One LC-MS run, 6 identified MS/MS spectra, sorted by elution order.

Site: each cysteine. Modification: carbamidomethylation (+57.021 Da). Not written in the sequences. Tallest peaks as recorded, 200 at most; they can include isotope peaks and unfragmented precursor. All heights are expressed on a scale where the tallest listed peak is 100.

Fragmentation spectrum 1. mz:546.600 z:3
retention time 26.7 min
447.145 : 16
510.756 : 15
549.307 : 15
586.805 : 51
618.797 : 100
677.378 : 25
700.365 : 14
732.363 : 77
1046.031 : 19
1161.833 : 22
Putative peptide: SSGGLSEDDIQKM[Oxidation]VR
Reliability: 0.90
Calculated mass: 1636.7726 Da
Explained intensity: 70%
Bonds covered: 5 of 14
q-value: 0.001
Fragment annotation: 618.797 = y10++; 732.363 = y13++; 677.378 = y5; 510.756 = y8++; 549.307 = y4; 700.365 = y13-CH4SO++

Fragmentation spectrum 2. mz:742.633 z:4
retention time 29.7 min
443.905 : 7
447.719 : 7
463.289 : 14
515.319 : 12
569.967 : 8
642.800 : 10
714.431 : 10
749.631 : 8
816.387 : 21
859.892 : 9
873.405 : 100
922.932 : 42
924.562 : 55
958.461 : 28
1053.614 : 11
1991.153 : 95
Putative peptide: VASDTYREPHQSPYNVAQPLQAPIGTK
Reliability: 0.90
Calculated mass: 2966.4886 Da
Explained intensity: 64%
Bonds covered: 8 of 26
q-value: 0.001
Fragment annotation: 873.405 = b15++; 924.562 = y9; 922.932 = b16++; 958.461 = b17++; 816.387 = b14++; 515.319 = y5; 714.431 = y7; 642.800 = b11++

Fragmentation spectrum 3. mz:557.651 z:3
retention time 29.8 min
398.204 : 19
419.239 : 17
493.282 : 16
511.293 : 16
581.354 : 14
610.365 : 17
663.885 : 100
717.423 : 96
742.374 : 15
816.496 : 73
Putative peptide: DTKPGDKLVSVADVVK
Reliability: 0.90
Calculated mass: 1669.9251 Da
Explained intensity: 79%
Bonds covered: 4 of 15
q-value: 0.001
Fragment annotation: 663.885 = y13++; 717.423 = y7; 816.496 = y8; 398.204 = int KPGD; 742.374 = b7

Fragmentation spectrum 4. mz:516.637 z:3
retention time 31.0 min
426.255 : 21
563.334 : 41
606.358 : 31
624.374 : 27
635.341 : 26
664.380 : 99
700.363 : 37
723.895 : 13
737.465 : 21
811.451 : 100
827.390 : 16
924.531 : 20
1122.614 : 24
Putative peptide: KSPLPTLFTYRPK
Reliability: 0.90
Calculated mass: 1546.8871 Da
Explained intensity: 76%
Bonds covered: 5 of 12
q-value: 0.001
Fragment annotation: 811.451 = y6; 664.380 = y5; 563.334 = y4; 606.358 = b6-H2O; 624.374 = b6; 1122.614 = y9; 737.465 = b7; 924.531 = y7

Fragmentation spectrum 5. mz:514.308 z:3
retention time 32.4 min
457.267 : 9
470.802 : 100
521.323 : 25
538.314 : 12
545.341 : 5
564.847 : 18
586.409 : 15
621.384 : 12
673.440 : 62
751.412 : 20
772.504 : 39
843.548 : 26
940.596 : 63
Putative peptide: EGILSTPAVSAVIRK
Reliability: 0.99
Calculated mass: 1539.8984 Da
Explained intensity: 93%
Bonds covered: 8 of 14
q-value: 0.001
Fragment annotation: 470.802 = y9++; 940.596 = y9; 673.440 = y6; 772.504 = y7; 843.548 = y8; 521.323 = y10++; 751.412 = b8-H2O; 564.847 = y11++; 586.409 = y5; 621.384 = y12++

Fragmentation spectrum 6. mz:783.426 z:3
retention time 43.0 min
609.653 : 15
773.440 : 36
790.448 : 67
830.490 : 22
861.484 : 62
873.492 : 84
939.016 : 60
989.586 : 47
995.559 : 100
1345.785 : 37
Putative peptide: DGSVLMSISLDQLKAPELLYR
Reliability: 0.90
Calculated mass: 2347.2457 Da
Explained intensity: 86%
Bonds covered: 7 of 20
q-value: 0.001
Fragment annotation: 995.559 = y17++; 873.492 = y15++; 790.448 = y6; 861.484 = y7; 939.016 = y16++; 989.586 = y8; 773.440 = y13++

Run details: Origin (species): Arabidopsis thaliana. Protease used: trypsin. Note that the instrument was Q Exactive.